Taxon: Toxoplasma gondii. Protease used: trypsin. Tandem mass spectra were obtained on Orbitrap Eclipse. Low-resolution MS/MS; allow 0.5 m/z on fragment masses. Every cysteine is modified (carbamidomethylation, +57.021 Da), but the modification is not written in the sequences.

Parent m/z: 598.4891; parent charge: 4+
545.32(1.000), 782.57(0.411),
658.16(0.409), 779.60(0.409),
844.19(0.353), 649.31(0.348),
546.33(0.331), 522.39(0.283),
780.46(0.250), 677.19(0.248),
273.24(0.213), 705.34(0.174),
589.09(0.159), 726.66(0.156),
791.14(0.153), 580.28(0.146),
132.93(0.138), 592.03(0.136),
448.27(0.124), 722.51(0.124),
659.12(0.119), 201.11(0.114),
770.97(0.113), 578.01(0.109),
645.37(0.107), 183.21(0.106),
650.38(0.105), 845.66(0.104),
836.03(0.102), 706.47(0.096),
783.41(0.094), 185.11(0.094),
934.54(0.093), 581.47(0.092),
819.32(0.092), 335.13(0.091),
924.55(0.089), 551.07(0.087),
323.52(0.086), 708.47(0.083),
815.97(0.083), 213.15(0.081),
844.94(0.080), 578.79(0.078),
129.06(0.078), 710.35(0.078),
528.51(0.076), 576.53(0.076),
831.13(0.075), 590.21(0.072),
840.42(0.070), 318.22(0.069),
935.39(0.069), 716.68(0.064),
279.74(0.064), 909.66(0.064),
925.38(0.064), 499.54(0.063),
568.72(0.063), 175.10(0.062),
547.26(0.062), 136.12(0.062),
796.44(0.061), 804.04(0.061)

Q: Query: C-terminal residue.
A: It is arginine (R).

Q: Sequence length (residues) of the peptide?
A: 19 residues long.

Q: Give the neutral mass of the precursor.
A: 2389.927 Da, calculated as (m/z − 1.00728) × 4.

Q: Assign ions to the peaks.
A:
175.10: y1
335.13: y2
448.27: y3
545.32: y4
273.24: y4^2+
705.34: y5
649.31: b5
819.32: b7
934.54: b8
658.16: b11^2+
722.51: b12^2+
779.60: b13^2+
844.19: b14^2+
318.22: y2-NH3
129.06: a1
546.33: y4 M+1
650.38: b5 M+1
706.47: y5 M+1
935.39: b8 M+1

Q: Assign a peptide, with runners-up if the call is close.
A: RCGCDLGDQHDENECPICR (0.99)

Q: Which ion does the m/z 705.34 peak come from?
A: The peak at m/z 705.34 is assigned to y5, which represents the last 5 residues (CPICR), charge 1+.

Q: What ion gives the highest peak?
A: m/z 545.32: y4, the last 4 residues (PICR), charge 1+.

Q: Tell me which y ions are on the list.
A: y1, y2, y3, y4 and y5.